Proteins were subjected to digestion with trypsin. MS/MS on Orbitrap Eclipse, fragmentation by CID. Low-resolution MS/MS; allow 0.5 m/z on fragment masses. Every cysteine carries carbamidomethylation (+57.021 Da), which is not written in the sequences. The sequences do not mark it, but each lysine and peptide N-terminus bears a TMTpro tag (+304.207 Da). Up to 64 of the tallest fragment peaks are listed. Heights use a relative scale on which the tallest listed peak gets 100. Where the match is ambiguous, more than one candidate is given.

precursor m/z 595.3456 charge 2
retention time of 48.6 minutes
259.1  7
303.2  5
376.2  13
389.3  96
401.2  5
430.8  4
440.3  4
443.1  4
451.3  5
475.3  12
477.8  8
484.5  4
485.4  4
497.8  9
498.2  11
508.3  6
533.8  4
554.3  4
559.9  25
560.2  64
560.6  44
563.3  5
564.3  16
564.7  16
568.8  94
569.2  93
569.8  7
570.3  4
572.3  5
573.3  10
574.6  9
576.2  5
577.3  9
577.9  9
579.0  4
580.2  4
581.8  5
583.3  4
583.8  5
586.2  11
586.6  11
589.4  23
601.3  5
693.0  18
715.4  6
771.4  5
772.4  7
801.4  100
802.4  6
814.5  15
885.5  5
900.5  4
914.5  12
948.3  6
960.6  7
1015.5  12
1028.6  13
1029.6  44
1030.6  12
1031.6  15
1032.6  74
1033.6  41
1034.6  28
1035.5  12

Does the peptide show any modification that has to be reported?
No reportable modification.

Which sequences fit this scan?
AVNPDLTR
Certainty: 0.99
Other possibilities: none close

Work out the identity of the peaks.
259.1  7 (y2-NH3)
303.2  5 (unassigned)
376.2  13 (b1)
389.3  96 (y3)
401.2  5 (unassigned)
430.8  4 (unassigned)
440.3  4 (unassigned)
443.1  4 (unassigned)
451.3  5 (unassigned)
475.3  12 (b2)
477.8  8 (unassigned)
484.5  4 (unassigned)
485.4  4 (unassigned)
497.8  9 (unassigned)
498.2  11 (unassigned)
508.3  6 (unassigned)
533.8  4 (unassigned)
554.3  4 (unassigned)
559.9  25 (unassigned)
560.2  64 (unassigned)
560.6  44 (unassigned)
563.3  5 (unassigned)
564.3  16 (unassigned)
564.7  16 (unassigned)
568.8  94 (unassigned)
569.2  93 (unassigned)
569.8  7 (unassigned)
570.3  4 (unassigned)
572.3  5 (b3-NH3)
573.3  10 (unassigned)
574.6  9 (unassigned)
576.2  5 (unassigned)
577.3  9 (unassigned)
577.9  9 (unassigned)
579.0  4 (unassigned)
580.2  4 (unassigned)
581.8  5 (unassigned)
583.3  4 (y5-H2O)
583.8  5 (unassigned)
586.2  11 (unassigned)
586.6  11 (parent-H2O++)
589.4  23 (b3)
601.3  5 (y5)
693.0  18 (unassigned)
715.4  6 (y6)
771.4  5 (unassigned)
772.4  7 (unassigned)
801.4  100 (b5)
802.4  6 (b5 isotope)
814.5  15 (y7)
885.5  5 (unassigned)
900.5  4 (unassigned)
914.5  12 (b6)
948.3  6 (unassigned)
960.6  7 (unassigned)
1015.5  12 (b7)
1028.6  13 (unassigned)
1029.6  44 (unassigned)
1030.6  12 (unassigned)
1031.6  15 (unassigned)
1032.6  74 (unassigned)
1033.6  41 (unassigned)
1034.6  28 (unassigned)
1035.5  12 (unassigned)

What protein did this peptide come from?
Probable helicase HelY (KY5_1432c, A0A291Q3V7), residues 236 to 243.

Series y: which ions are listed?
y3, y5, y6 and y7.

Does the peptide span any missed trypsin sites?
No site was missed.